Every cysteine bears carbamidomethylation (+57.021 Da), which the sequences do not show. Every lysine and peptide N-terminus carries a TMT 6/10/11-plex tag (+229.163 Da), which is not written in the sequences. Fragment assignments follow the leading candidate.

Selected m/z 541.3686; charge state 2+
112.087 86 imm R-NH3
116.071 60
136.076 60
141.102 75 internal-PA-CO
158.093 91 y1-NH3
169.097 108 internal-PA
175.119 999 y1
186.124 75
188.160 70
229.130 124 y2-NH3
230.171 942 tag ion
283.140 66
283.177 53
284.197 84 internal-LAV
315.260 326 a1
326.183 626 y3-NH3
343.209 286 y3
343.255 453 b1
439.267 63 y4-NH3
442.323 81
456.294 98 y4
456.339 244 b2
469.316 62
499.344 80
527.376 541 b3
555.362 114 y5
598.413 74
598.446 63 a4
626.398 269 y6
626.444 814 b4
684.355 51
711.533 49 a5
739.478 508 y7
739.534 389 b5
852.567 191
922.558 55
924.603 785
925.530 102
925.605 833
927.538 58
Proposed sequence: ILAVIPAR, probability 99%
Modified residues: only the fixed ones
Theoretical neutral mass: 1080.7222 Da
Backbone bonds with an ion: 6 of 7
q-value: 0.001
Order not fixed by the main ion series: P6-A7

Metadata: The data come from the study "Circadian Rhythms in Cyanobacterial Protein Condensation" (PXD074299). Organism: Synechococcus elongatus PCC 7942 = FACHB-805. Conditions of this sample: strain: PCC 7942; time: dusk; extract: soluble supernatant fraction. Proteins were cut into peptides with trypsin. Instrument used: Orbitrap Fusion Lumos. Fragmentation used: HCD.